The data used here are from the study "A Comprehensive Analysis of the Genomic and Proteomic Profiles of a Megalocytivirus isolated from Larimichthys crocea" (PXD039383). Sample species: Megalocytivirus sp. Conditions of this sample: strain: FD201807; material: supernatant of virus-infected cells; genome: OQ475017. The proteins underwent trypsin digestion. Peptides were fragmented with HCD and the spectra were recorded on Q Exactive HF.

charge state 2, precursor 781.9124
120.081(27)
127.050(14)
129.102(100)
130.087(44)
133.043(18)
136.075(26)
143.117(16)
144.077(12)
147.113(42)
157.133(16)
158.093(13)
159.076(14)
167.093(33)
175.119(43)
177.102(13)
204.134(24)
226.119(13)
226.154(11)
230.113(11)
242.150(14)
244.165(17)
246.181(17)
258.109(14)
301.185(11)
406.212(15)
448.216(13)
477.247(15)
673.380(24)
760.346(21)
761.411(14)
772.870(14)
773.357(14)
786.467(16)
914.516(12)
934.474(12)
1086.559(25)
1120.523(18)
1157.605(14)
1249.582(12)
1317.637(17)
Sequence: (cam)-RAQFILQGDAC(cam)VK, probability 0.45; none of these, probability 0.55
Identified fragments:
120.081(27) [immonium F]
127.050(14) [unassigned]
129.102(100) [y1-H2O]
130.087(44) [y1-NH3]
133.043(18) [immonium C(cam)]
136.075(26) [unassigned]
143.117(16) [unassigned]
144.077(12) [unassigned]
147.113(42) [y1]
157.133(16) [unassigned]
158.093(13) [unassigned]
159.076(14) [unassigned]
167.093(33) [unassigned]
175.119(43) [unassigned]
177.102(13) [unassigned]
204.134(24) [unassigned]
226.119(13) [unassigned]
226.154(11) [unassigned]
230.113(11) [unassigned]
242.150(14) [unassigned]
244.165(17) [unassigned]
246.181(17) [y2]
258.109(14) [unassigned]
301.185(11) [unassigned]
406.212(15) [y3]
448.216(13) [unassigned]
477.247(15) [y4]
673.380(24) [b5]
760.346(21) [unassigned]
761.411(14) [unassigned]
772.870(14) [unassigned]
773.357(14) [unassigned]
786.467(16) [b6]
914.516(12) [b7]
934.474(12) [unassigned]
1086.559(25) [b9]
1120.523(18) [unassigned]
1157.605(14) [b10]
1249.582(12) [unassigned]
1317.637(17) [b11]